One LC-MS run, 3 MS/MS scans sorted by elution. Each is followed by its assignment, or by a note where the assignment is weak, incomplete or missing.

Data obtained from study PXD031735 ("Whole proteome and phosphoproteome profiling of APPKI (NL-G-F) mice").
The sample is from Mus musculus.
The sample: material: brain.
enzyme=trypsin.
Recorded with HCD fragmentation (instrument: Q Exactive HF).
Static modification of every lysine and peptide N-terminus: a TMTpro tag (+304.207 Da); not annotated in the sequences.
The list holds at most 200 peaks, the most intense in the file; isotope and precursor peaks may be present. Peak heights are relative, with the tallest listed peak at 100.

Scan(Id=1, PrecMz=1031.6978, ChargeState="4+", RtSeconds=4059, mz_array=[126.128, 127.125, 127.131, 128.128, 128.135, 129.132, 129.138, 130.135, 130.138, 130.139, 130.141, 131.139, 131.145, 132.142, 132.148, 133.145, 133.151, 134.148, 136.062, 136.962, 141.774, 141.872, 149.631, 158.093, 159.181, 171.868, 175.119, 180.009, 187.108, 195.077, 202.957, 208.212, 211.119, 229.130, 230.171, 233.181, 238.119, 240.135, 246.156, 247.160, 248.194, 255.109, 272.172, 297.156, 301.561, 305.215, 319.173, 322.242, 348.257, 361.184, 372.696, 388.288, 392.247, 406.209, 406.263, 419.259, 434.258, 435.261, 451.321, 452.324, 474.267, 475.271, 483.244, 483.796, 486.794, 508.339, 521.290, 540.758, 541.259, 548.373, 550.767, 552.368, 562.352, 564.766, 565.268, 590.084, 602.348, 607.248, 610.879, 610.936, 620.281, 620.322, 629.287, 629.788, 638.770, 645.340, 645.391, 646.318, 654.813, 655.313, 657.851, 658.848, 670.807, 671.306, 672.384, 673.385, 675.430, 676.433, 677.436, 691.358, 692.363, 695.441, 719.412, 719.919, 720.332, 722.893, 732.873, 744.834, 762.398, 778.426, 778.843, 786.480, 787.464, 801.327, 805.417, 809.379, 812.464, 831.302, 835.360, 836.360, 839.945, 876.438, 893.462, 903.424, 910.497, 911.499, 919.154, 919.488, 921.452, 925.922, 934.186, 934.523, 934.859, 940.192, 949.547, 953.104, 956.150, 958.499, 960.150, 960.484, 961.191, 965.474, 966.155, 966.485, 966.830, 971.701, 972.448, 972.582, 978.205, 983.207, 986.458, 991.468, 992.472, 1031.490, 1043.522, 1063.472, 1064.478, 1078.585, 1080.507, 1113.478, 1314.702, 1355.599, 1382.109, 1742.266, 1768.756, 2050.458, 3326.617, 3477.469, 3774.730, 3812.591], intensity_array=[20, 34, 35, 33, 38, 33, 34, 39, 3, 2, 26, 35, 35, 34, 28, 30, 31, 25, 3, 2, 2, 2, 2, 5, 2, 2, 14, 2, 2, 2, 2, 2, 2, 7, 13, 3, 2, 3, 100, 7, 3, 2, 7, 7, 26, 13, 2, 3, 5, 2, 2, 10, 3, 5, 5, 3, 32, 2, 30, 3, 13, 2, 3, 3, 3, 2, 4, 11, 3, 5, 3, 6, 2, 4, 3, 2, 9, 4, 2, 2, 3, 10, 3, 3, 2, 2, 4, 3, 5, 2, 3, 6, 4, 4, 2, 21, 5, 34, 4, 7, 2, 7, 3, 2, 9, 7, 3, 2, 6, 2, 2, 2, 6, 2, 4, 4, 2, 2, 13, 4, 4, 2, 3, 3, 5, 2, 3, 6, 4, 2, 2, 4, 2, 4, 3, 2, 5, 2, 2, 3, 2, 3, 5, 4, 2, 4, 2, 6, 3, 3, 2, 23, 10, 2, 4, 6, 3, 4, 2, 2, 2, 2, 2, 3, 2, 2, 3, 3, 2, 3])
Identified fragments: 175.119 [y1 +R], 246.156 [y2 +A], 361.184 [y3 +D], 474.267 [y4 +L], 646.318 [y6 +GD], 809.379 [y7 +Y], 965.474 [y8 +R], 483.244 [y8 2+], 1080.507 [y9 +D], 540.758 [y9 2+], 654.813 [y11 2+ +ID], 1043.522 [y15 2+], 434.258 [b1 +E], 620.322 [b3 +GE], 691.358 [b4 +A], 762.398 [b5 +A], 876.438 [b7 +GG], 991.468 [b8 +D], 564.766 [b9 2+ +H], 629.287 [b10 2+ +E], 3477.469 [b25], 158.093 [y1-NH3], 229.130 [y2-NH3], 1063.472 [y9-NH3], 620.281 [b10-H2O 2+], 670.807 [b11-H3PO4 2+], 406.263 [a1], 562.352 [int KE], 778.426 [int DKET], 305.215 [intact tag], 126.128 [reporter ion], 127.125 [reporter ion], 127.131 [reporter ion], 128.128 [reporter ion], 128.135 [reporter ion], 129.132 [reporter ion], 129.138 [reporter ion], 130.135 [reporter ion], 130.138 [reporter ion], 130.139 [reporter ion], 130.141 [reporter ion], 131.139 [reporter ion], 131.145 [reporter ion], 132.142 [reporter ion], 132.148 [reporter ion], 133.145 [reporter ion], 133.151 [reporter ion], 134.148 [reporter ion], 247.160 [y2 isotope], 435.261 [b1 isotope], 475.271 [y4 isotope], 541.259 [y9 2+ isotope], 565.268 [b9 2+ isotope], 629.788 [b10 2+ isotope], 655.313 [y11 2+ isotope], 671.306 [b11-H3PO4 2+ isotope], 692.363 [b4 isotope], 966.485 [y8 isotope], 992.472 [b8 isotope], 1064.478 [y9-NH3 isotope]
Rank 1: EGEAAGGDHET(ph)ES(ph)TSDKETDIDDRYGDLDAR as its M+1 isotope 30%; EGEAAGGDHET(ph)ESTS(ph)DKETDIDDRYGDLDAR as its M+1 isotope 30%; EGEAAGGDHET(ph)EST(ph)SDKETDIDDRYGDLDAR as its M+1 isotope 20%; EGEAAGGDHETES(ph)TS(ph)DKETDIDDRYGDLDAR as its M+1 isotope 5%
The peaks do not settle the modification site.
Organism: Mus musculus

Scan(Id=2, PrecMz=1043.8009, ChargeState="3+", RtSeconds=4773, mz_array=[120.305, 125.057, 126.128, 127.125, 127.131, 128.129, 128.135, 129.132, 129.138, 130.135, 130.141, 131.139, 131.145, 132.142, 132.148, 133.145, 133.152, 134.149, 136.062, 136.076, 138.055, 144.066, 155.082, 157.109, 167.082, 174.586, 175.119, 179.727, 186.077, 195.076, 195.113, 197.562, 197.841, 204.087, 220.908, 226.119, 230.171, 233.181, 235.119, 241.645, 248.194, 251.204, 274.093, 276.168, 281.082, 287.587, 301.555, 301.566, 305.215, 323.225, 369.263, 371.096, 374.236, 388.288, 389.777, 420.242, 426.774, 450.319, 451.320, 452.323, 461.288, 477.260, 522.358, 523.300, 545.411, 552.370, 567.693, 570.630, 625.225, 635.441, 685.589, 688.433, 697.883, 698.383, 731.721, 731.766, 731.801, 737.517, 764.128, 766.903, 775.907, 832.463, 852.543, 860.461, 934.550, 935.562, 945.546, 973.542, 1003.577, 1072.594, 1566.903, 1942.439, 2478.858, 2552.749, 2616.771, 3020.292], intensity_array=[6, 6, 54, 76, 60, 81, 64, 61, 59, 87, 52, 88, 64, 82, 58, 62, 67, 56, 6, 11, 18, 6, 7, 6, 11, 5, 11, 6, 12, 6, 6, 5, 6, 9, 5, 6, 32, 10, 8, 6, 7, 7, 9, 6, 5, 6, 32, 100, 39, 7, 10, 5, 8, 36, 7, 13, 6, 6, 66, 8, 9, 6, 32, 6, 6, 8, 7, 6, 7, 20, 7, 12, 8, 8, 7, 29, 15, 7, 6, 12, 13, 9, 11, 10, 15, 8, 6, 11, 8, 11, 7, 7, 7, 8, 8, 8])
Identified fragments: 451.320 [y1 +K], 522.358 [y2 +A], 635.441 [y3 +L], 934.550 [y6 +PSD], 737.517 [b1 +K], 369.263 [b1 2+], 852.543 [b2 +D], 426.774 [b2 2+], 1003.577 [y7-H3PO4], 461.288 [b3-H3PO4 2+], 305.215 [intact tag], 126.128 [reporter ion], 127.125 [reporter ion], 127.131 [reporter ion], 128.129 [reporter ion], 128.135 [reporter ion], 129.132 [reporter ion], 129.138 [reporter ion], 130.135 [reporter ion], 130.141 [reporter ion], 131.139 [reporter ion], 131.145 [reporter ion], 132.142 [reporter ion], 132.148 [reporter ion], 133.145 [reporter ion], 133.152 [reporter ion], 134.149 [reporter ion], 452.323 [y1 isotope], 935.562 [y6 isotope]
Rank 1: KDS(ph)FSQES(ph)S(ph)PSS(ph)PSDLAK 20%; KDS(ph)FSQESS(ph)PS(ph)S(ph)PSDLAK 20%; KDS(ph)FS(ph)QESS(ph)PSS(ph)PSDLAK 10%; KDS(ph)FSQES(ph)SPS(ph)S(ph)PSDLAK 5%
The peaks do not settle the modification site.

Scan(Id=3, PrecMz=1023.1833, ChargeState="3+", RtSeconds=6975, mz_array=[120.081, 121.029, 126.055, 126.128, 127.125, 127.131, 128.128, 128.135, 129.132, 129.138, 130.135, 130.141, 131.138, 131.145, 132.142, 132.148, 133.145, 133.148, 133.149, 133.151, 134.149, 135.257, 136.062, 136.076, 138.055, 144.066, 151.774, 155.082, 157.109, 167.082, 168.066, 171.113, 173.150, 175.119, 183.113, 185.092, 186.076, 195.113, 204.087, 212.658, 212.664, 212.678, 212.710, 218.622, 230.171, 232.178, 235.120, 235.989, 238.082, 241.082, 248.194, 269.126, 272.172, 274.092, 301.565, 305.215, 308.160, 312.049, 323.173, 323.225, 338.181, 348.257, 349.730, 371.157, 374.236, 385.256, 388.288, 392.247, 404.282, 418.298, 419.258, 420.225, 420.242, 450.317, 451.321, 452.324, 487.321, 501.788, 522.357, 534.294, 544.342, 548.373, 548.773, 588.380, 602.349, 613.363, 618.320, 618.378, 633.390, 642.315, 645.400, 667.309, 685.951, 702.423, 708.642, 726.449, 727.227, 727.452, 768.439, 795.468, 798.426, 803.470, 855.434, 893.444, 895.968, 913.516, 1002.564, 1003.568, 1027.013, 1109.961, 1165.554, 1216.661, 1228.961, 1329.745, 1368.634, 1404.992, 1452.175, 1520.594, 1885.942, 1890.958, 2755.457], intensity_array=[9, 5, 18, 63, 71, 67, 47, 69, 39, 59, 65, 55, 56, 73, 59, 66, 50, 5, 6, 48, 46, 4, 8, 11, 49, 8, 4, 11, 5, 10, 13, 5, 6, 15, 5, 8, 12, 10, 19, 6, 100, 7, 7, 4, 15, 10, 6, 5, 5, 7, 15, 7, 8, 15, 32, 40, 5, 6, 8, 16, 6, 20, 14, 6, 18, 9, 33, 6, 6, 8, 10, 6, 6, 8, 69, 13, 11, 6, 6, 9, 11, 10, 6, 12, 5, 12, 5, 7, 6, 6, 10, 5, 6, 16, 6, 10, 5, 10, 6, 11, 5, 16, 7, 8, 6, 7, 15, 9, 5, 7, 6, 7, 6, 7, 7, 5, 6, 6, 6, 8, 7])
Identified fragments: 451.321 [y1 +K], 588.380 [y2 +H], 645.400 [y3 +G], 702.423 [y4 +G], 803.470 [y5 +T], 1002.564 [y7 +AQ], 501.788 [y7 2+], 1216.661 [y9 +DV], 1329.745 [y10 +L], 642.315 [b3 +S(ph)LG], 913.516 [y6-H2O], 487.321 [b2-H3PO4], 544.342 [b3-H3PO4], 305.215 [intact tag], 126.128 [reporter ion], 127.125 [reporter ion], 127.131 [reporter ion], 128.128 [reporter ion], 128.135 [reporter ion], 129.132 [reporter ion], 129.138 [reporter ion], 130.135 [reporter ion], 130.141 [reporter ion], 131.138 [reporter ion], 131.145 [reporter ion], 132.142 [reporter ion], 132.148 [reporter ion], 133.145 [reporter ion], 133.148 [reporter ion], 133.149 [reporter ion], 133.151 [reporter ion], 134.149 [reporter ion], 452.324 [y1 isotope], 1003.568 [y7 isotope]
Rank 1: S(ph)LGS(ph)LSQGSANATVLDVAQTGGHK as its M+1 isotope 50%; S(ph)LGSLS(ph)QGSANATVLDVAQTGGHK as its M+1 isotope 35%
The peaks do not settle the modification site.
Organism: Mus musculus